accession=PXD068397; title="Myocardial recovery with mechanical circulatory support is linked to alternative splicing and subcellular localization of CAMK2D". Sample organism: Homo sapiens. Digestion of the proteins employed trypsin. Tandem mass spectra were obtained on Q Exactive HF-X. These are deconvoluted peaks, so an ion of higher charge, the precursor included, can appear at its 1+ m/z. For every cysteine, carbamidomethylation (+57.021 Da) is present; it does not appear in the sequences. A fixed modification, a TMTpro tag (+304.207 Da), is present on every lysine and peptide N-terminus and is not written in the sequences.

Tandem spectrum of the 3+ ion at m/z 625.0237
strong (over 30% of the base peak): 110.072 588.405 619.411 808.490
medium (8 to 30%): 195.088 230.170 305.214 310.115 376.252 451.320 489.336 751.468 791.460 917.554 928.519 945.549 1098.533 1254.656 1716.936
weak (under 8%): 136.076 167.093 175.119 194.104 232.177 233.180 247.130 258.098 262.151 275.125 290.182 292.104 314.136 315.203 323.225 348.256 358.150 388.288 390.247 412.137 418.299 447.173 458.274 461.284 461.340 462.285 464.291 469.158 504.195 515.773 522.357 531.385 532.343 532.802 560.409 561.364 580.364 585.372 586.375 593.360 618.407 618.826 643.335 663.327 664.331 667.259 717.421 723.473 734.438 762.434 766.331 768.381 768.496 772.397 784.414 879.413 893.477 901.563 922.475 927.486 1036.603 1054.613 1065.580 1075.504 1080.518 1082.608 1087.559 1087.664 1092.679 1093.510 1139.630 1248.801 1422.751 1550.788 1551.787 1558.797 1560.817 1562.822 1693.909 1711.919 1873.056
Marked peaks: 451.320 = y1 +K, 522.357 = y2 +A, 619.411 = y3 +P, 734.438 = y4 +D, 791.460 = y5 +G, 928.519 = y6 +H, 1065.580 = y7 +H, 643.335 = y9++ +YG, 376.252 = b1 +A, 489.336 = b2 +L, 588.405 = b3 +V, 751.468 = b4 +Y, 808.490 = b5 +G, 945.549 = b6 +H, 1082.608 = b7 +H, 1139.630 = b8 +G, 1254.656 = b9 +D, 1422.751 = b11 +PA, 532.802 = b7-H2O++, 618.826 = b9-H2O++, 348.256 = a1, 461.340 = a2, 560.409 = a3, 723.473 = a4, 917.554 = a6, 1054.613 = a7, 1873.056 = parent, 167.093 = internal GH-CO, 195.088 = internal GH, 247.130 = internal HH-CO, 275.125 = internal HH, 310.115 = internal HGD, 358.150 = internal YGH, 447.173 = internal HHGD, 110.072 = imm. H, 136.076 = imm. Y, 305.214 = tag ion
First choice: ALVYGHHGDPAK
Estimated confidence: near certain
Modified residues: only the fixed ones; Chemical formula: C73[13C]14H135N19[15N]4O22; Mass error: -0.6 ppm; Matched intensity: 73%; Cleavages seen: 11 of 11; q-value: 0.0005; Protein match: Enoyl-[acyl-carrier-protein] reductase, mitochondrial (MECR, Q9BV79); Protein's organism: Homo sapiens; Order not shown by the fragments: none